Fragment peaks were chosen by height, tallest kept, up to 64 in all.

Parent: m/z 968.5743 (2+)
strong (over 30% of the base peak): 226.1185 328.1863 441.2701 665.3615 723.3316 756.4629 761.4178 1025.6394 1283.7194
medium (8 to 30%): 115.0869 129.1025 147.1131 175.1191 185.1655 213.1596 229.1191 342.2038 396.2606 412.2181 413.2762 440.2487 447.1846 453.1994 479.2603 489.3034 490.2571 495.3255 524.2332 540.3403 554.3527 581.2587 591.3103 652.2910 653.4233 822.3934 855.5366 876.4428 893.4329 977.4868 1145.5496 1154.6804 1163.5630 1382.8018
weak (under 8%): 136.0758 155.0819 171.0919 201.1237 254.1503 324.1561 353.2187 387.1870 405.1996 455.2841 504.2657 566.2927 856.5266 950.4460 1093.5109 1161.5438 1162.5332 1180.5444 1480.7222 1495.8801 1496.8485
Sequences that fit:
#1 IVDILVEQ[+0.9840]GIVPGIKVDK | 99%
Chemical formula: C89H154N20O27
Monoisotopic mass: 1935.1292 Da
Mass error: +2.5 ppm
Intensity explained: 45%
Bond coverage: 11 of 17
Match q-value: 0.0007
Protein's organism: Brachypodium distachyon
Neutral mass: 1935.134 Da
Explained peaks: 129.1025 [y1-H2O], 147.1131 [y1], 185.1655 [a2], 213.1596 [b2], 254.1503 [int(VPG)], 328.1863 [b3], 342.2038 [int(DIL)], 396.2606 [int(PGIK)], 413.2762 [a4], 441.2701 [b4], 455.2841 [int(ILVE)], 489.3034 [y4], 495.3255 [int(PGIKV)], 554.3527 [b5], 653.4233 [b6], 756.4629 [y7], 855.5366 [y8], 1025.6394 [y10], 1154.6804 [y11], 1283.7194 [y12], 1382.8018 [y13], 1495.8801 [y14]

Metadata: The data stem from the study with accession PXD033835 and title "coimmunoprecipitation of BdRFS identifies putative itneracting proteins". The sample was prepared from Brachypodium distachyon. Peptides were generated by digestion with trypsin. Instrument of acquisition: Q Exactive HF. Peaks come from MaxQuant's processed lists, in which most multiply charged fragments are given as 1+.